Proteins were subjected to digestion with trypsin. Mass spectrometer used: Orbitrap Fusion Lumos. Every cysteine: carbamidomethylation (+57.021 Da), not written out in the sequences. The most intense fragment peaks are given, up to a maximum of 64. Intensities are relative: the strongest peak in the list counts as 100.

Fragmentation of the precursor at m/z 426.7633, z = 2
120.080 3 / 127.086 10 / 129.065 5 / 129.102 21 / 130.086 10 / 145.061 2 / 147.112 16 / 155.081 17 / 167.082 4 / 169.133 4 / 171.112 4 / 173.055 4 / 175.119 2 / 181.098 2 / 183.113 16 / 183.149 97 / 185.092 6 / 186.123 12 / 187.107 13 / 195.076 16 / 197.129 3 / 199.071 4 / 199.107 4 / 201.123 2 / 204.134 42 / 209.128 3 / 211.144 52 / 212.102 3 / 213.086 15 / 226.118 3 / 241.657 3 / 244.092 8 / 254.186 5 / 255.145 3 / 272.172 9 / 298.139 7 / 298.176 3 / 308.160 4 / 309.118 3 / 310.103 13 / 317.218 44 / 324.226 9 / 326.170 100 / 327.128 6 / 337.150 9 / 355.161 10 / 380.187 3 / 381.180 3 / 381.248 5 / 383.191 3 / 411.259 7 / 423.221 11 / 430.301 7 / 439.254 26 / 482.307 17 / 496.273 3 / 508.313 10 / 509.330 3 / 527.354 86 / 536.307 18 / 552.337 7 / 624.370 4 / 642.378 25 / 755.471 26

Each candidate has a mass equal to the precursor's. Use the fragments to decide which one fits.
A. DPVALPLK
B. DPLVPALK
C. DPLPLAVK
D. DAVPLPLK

Best fit: C
A count of matched b and y ions gives 4 for A, 4 for B, 8 for C and 3 for D.

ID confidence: strong, 95%
Assigned peaks:
  129.102 y1-H2O
  130.086 y1-NH3
  147.112 y1
  185.092 a2
  195.076 b2-H2O
  213.086 b2
  298.176 a3
  308.160 b3-H2O
  317.218 y3
  324.226 int. LPL
  326.170 b3
  381.248 int. PLAV
  423.221 b4
  430.301 y4
  508.313 a5
  527.354 y5
  536.307 b5